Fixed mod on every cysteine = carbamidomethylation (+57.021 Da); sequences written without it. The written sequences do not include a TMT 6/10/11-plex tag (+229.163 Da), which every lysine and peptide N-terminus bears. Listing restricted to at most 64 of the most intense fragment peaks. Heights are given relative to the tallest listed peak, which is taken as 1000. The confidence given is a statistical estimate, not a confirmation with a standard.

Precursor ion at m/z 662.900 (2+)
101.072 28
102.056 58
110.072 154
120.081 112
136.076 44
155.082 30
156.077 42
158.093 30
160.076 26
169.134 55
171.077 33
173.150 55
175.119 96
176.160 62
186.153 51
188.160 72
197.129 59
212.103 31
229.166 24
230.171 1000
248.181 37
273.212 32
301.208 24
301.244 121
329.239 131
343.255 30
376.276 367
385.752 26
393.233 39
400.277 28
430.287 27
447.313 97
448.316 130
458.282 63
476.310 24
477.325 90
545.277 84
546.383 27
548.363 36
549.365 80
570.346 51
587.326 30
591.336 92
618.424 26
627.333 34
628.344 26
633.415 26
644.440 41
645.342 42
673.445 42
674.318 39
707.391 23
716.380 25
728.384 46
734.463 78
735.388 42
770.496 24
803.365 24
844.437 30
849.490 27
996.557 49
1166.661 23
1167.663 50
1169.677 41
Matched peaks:
Imm-F	120.081
tag ion	230.171
a1	301.244
b1	329.239
y1	376.276
a2	448.316
b2	476.310
y2	477.325
b3	591.336
a5	707.391
y5	734.463
b5	735.388
y6	849.490
y7	996.557
Interpretation: VFDGSITK (prob. 99%)
Modifications: only the fixed ones | Chemical formula: C55[13C]8H103N11[15N]2O17 | Monoisotopic mass: 1323.7804 Da | Matched intensity: 51% | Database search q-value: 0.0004 | Protein match: Angiotensin-converting enzyme (Ace, P09470) | Protein's organism: Mus musculus | Precursor neutral mass: 1323.785 Da | Stretches of unproven order: G4-S5

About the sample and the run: The sample originates from Mus musculus. Experimental condition: material: skeletal muscle. Peptides were produced with trypsin as the protease. These spectra were measured on Q Exactive HF.